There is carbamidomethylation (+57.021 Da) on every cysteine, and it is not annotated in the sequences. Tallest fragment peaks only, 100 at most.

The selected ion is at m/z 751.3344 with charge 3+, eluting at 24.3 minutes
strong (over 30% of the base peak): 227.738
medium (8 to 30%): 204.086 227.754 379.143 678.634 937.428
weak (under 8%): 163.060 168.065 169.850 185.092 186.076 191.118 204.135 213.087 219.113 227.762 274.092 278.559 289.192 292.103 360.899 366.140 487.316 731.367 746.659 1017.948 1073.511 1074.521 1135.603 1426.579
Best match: AFCPDLDSDNSGKNPNTSQGK
Posterior probability: 60%
Explained peaks: 191.118: a2 | 204.135: y2 | 219.113: b2 | 379.143: b3 | 678.634: y19 3+ | 731.367: y7 | 937.428: y18 2+

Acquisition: Enzymatic digestion was performed using trypsin. Fragmentation was done with HCD.